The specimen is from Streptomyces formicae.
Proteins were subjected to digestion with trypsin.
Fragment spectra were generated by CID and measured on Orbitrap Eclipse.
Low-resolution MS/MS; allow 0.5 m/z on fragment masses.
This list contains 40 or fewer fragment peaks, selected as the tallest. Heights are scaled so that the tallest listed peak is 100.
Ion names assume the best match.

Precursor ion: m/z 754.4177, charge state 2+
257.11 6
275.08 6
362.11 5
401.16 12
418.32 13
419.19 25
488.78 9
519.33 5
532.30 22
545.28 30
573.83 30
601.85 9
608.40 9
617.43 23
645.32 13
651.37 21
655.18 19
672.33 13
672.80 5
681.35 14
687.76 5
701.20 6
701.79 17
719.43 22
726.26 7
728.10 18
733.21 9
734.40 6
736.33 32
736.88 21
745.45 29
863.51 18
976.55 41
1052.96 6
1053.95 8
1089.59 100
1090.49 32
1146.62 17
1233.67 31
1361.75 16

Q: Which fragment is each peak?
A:
mz,ion
275.08,y2
362.11,y3
419.19,y4
532.30,y5
645.32,y6
1090.49,y11
418.32,b1
519.33,b2
734.40,b5
863.51,b6
976.55,b7
1089.59,b8
1146.62,b9
1233.67,b10
1361.75,b11
257.11,y2-H2O
401.16,y4-H2O
745.45,prec-H2O 2+

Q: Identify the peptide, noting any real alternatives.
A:
* [TMTpro]-ITGGTELLGSQQ	0.99

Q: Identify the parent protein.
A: Phosphoenolpyruvate carboxylase (ppc, A0A291Q9V6), residues 846 to 857.

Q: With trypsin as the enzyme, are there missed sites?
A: No missed sites.

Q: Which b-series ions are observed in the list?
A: b1, b2, b5, b6, b7, b8, b9, b10 and b11.